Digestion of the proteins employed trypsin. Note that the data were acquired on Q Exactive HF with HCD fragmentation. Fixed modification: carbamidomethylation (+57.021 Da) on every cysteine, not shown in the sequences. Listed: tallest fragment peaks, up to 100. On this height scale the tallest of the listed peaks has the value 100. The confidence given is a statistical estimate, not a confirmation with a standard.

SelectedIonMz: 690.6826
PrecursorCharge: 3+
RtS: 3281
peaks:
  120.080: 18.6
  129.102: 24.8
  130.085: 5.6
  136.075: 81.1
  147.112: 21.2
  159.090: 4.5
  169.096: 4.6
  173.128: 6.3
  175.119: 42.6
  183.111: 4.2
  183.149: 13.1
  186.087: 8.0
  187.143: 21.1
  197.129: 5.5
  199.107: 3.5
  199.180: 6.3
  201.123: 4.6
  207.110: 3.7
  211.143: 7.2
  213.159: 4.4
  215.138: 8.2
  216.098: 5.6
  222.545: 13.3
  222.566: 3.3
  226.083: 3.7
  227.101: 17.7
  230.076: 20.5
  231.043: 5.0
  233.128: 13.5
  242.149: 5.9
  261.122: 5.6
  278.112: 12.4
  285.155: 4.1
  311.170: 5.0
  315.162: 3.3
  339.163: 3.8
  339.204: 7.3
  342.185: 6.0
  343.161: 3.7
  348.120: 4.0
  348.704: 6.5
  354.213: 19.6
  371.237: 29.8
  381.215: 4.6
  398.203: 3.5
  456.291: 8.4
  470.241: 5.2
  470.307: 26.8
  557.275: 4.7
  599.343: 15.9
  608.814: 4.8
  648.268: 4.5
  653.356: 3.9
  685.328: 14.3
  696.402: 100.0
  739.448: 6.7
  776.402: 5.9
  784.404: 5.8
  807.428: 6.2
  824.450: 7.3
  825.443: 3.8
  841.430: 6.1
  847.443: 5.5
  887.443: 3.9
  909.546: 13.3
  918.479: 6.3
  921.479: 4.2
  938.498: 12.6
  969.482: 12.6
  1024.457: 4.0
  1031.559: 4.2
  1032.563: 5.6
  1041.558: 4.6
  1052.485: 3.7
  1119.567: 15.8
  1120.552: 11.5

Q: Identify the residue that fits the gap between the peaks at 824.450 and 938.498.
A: The residue mass of asparagine (N) is 114.043, which matches the gap of 114.048.

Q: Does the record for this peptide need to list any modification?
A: No modification to report.

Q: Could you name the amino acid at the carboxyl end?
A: Arginine, R.

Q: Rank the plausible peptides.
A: MPLQSQVGQYNQPEVPVR, 99%

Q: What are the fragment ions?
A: 136.075 imm. Y | 175.119 y1 | 183.149 int(PL-28) | 186.087 int(GQ) | 197.129 int(VP) | 199.107 int(PE-28) | 211.143 int(PL) | 216.098 int(QS) | 227.101 int(PE) | 242.149 int(LQ) | 278.112 int(YN) | 285.155 int(QVG) | 339.204 int(PLQ) | 342.185 b3 | 348.704 y6^2 | 354.213 y3-17 | 371.237 y3 | 470.241 b4 | 470.307 y4 | 557.275 b5 | 599.343 y5 | 653.356 int(PLQSQV) | 685.328 b6 | 696.402 y6 | 784.404 b7 | 807.428 y7-17 | 824.450 y7 | 841.430 b8 | 921.479 y16^2 | 938.498 y8 | 969.482 b9